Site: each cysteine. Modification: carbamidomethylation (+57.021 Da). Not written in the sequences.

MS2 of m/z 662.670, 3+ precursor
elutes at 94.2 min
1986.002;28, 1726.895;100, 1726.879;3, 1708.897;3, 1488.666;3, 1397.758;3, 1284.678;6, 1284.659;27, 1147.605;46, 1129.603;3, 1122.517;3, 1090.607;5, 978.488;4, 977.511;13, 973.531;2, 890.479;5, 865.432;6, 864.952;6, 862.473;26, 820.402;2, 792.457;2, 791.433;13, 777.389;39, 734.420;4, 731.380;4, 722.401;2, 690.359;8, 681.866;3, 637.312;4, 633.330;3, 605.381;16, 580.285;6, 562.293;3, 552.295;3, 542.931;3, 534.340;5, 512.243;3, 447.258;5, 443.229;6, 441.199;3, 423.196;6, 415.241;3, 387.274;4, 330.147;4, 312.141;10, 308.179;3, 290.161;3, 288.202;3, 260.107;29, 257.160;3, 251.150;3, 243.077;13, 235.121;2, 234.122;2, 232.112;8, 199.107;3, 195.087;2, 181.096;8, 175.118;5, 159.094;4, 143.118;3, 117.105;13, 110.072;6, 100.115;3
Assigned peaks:
110.072	imm H
175.118	y1+
181.096	int. PT-H2O
195.087	int. HG
199.107	int. PT
232.112	a2+
251.150	int. LH
257.160	y2-NH3+
260.107	b2+
312.141	int. PTM-H2O
330.147	int. PTM
387.274	y3+
423.196	int. HGLD
534.340	y4+
605.381	y5+
637.312	int. PTMLHG
734.420	y6+
791.433	y7+
862.473	y8+
977.511	y9+
1090.607	y10+
1129.603	y11-H2O+
1147.605	y11+
1284.678	y12+
1397.758	y13+
1708.897	y16-H2O+
1726.895	y16+
1986.002	precursor+
Match: VCPTMLHGLDAGEAFIVR
Confidence in the match: almost certain
Calculated monoisotopic mass: 1984.9863 Da
Backbone bonds with an ion: 13 of 17
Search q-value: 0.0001

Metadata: The study looks for phosphoproteins that act downstream of SnRK2 protein kinases in abscisic acid (ABA) signalling in the moss Physcomitrella patens. Phosphoproteomes of a SnRK2 quadruple knockout mutant were measured by label-free LC-MS/MS, presumably alongside wild type. Recorded for this sample: organism: Physcomitrella patens. Protease used: trypsin. Run on TripleTOF 5600.